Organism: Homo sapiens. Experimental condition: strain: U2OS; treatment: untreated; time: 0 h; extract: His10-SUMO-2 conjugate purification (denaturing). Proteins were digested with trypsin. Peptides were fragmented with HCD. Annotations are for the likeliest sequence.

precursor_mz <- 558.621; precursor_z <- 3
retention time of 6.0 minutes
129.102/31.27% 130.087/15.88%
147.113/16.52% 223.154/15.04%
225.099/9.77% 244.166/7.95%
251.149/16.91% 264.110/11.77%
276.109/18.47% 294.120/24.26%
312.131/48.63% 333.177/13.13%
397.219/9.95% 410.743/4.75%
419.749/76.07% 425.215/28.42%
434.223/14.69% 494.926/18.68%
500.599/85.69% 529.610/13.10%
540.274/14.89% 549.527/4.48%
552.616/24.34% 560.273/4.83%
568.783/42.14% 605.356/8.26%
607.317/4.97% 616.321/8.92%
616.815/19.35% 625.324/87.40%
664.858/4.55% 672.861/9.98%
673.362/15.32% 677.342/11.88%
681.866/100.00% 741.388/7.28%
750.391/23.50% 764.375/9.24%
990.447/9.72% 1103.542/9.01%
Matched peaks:
y1 +K: 147.113
y3 +GE: 333.177
y4 +T: 434.223
y9++: 540.274
y10++ +G: 568.783
y11++ +I: 625.324
y12++ +L: 681.866
y13++ +H: 750.391
y13+++: 500.599
y14+++ +S: 529.610
b3 +SSH: 312.131
b4 +L: 425.215
b14++: 764.375
y1-H2O: 129.102
y1-NH3: 130.087
y10-NH3++: 560.273
y11-H2O++: 616.321
y11-NH3++: 616.815
y12-H2O++: 672.861
y13-H2O++: 741.388
b3-H2O: 294.120
a4: 397.219
prec-H2O+++: 552.616
internal HL-CO: 223.154
internal SH: 225.099
internal HL: 251.149
y12-H2O++ isotope: 673.362
Best match: SSHLIGHQRSHTGEK (very high, 99%)
Mods: none | Share of listed intensity explained: 79% | Cleavages seen: 9 of 14 | From protein: Zinc finger protein with KRAB and SCAN domains 8 (ZKSCAN8, Q15776) | Protein's organism: Homo sapiens | Residues whose order the peaks leave open: H7-H11, G13-E14